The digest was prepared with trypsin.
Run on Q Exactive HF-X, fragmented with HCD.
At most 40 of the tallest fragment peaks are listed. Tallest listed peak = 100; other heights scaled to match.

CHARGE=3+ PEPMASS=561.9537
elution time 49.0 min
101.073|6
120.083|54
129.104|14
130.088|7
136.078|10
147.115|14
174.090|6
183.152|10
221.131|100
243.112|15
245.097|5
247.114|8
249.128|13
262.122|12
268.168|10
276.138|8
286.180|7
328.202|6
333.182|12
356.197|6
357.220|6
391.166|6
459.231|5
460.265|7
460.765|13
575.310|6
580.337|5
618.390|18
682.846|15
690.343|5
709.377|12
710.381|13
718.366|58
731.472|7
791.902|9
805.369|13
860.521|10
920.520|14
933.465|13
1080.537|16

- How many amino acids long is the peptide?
  It contains 15 residues.

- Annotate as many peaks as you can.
  immonium F 120.083
y1-H2O 129.104
y1-NH3 130.088
y1 147.115
a2 221.131
internal AGN 243.112
b2 249.128
internal FAG 276.138
y3 333.182
internal AGNL 356.197
y5 575.310
y12++ 682.846
y6 690.343
y13++ 718.366
y14++ 791.902
y7 805.369
y8 933.465
y9 1080.537

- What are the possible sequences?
  TFAGNLFKDDLEGEK
Certainty: 99%
Could also be: none in contention

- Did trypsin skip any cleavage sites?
  1 found, after K8.